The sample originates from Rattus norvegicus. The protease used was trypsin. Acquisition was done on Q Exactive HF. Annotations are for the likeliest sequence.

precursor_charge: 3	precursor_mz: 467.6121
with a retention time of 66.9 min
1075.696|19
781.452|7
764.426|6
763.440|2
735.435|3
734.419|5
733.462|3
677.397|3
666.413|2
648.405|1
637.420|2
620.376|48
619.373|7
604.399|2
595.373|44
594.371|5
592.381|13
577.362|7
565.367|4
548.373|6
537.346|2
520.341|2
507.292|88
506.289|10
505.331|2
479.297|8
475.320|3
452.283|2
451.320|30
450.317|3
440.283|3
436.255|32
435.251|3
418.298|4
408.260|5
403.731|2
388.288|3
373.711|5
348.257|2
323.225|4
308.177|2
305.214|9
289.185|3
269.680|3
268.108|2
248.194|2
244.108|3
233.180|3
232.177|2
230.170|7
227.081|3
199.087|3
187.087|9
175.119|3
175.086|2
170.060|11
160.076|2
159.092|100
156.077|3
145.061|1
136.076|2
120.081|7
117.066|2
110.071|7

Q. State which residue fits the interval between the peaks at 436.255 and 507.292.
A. The step is 71.037; alanine (A) has residue mass 71.037 and matches it.

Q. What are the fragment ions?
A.
  451.320 y1 +K[TMTpro]
  269.680 y2(2+) +S
  595.373 y3 +G
  781.452 y4 +W
  436.255 b1 +[TMTpro]-M
  507.292 b2 +A
  620.376 b3 +I
  520.341 y2-H2O
  577.362 y3-H2O
  289.185 y3-H2O(2+)
  763.440 y4-H2O
  764.426 y4-NH3
  408.260 a1
  479.297 a2
  592.381 a3
  117.066 internal-GS-CO
  145.061 internal-GS
  244.108 internal-WG
  159.092 W immonium
  305.214 intact tag

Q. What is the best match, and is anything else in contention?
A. [TMTpro]-MAIWGSK[TMTpro] (99%)